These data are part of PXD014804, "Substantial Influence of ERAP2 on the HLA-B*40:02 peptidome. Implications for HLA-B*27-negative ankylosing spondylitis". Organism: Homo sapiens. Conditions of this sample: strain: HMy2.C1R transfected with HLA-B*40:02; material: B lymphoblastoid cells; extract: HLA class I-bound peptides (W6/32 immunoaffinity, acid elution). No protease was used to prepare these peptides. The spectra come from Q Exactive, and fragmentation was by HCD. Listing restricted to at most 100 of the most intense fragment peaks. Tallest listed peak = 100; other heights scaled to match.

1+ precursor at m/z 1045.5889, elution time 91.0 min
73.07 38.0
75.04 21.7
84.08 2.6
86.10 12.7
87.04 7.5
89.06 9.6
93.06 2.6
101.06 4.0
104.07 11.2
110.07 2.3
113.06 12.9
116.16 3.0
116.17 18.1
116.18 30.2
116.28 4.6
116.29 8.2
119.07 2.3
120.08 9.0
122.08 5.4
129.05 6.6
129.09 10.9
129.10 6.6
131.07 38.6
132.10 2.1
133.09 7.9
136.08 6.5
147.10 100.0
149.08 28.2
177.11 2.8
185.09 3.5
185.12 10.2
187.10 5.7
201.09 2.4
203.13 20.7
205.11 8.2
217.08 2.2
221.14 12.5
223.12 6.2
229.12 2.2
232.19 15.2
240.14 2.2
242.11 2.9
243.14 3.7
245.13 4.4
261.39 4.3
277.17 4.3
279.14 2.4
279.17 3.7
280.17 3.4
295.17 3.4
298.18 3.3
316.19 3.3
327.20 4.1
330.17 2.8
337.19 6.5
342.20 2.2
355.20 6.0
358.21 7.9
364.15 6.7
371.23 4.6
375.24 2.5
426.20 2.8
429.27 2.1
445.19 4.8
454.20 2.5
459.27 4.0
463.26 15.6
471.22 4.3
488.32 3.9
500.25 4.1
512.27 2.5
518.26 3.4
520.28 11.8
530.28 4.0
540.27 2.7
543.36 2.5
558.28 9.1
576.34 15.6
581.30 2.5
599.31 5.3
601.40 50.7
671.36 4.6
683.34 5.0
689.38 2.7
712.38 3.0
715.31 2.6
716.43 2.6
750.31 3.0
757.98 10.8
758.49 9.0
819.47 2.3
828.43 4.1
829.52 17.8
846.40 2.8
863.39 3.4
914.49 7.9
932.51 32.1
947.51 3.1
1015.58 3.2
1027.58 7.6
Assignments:
* 132.10 = y_1
* 375.24 = y_3
* 488.32 = y_4
* 601.40 = y_5
* 716.43 = y_6
* 829.52 = y_7
* 217.08 = b_2
* 330.17 = b_3
* 445.19 = b_4
* 558.28 = b_5
* 671.36 = b_6
* 914.49 = b_8
* 540.27 = b_5-H2O
* 530.28 = a_5
* 1027.58 = precursor-H2O
* 86.10 = imm. L/I
Peptide: SELDLISRL
P(correct): 0.99
Modified residues: none | Molecular formula: C45H80N12O16 | Mass error: +0.1 ppm | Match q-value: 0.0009